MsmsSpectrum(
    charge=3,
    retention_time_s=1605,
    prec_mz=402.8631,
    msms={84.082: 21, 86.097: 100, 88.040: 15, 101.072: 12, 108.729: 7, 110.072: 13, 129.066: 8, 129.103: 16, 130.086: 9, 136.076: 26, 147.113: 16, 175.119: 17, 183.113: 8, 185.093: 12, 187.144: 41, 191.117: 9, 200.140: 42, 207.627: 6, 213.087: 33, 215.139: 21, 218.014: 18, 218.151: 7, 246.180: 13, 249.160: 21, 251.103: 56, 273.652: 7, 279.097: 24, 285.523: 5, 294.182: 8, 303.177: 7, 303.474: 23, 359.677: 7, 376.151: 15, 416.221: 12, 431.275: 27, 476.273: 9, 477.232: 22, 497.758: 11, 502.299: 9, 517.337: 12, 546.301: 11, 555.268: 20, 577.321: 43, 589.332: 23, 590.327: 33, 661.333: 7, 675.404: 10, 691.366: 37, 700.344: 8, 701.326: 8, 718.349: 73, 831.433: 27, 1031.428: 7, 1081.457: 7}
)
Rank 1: PDYLGDDQRK, 0.99
Formula: C51H79N15O19
Calculated mass: 1205.5677 Da
Explained intensity: 55%
Cleavages seen: 8 of 9
Precursor neutral mass: 1205.567 Da
Matched peaks:
| m/z | ion |
|---|---|
| 84.082 | imm. K-NH3 |
| 86.097 | imm. L/I |
| 88.040 | imm. D |
| 101.072 | imm. Q |
| 129.103 | y1-H2O |
| 130.086 | y1-NH3 |
| 136.076 | imm. Y |
| 147.113 | y1 |
| 185.093 | a2 |
| 207.627 | y3-NH3 2+ |
| 213.087 | b2 |
| 251.103 | int DY-CO |
| 273.652 | y4 2+ |
| 279.097 | int DY |
| 359.677 | y6 2+ |
| 376.151 | b3 |
| 416.221 | y7 2+ |
| 431.275 | y3 |
| 497.758 | y8 2+ |
| 546.301 | y4 |
| 555.268 | y9 2+ |
| 661.333 | y5 |
| 700.344 | y6-H2O |
| 701.326 | y6-NH3 |
| 718.349 | y6 |
| 831.433 | y7 |

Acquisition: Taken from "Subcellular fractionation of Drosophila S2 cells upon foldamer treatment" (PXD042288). The origin of the sample is Drosophila melanogaster. Recorded for this sample: material: cultured cells; medium: Schneider's Drosophila medium; time: 48 h. Digestion: trypsin. The mass spectrometer used was Q Exactive HF, with HCD as the fragmentation method.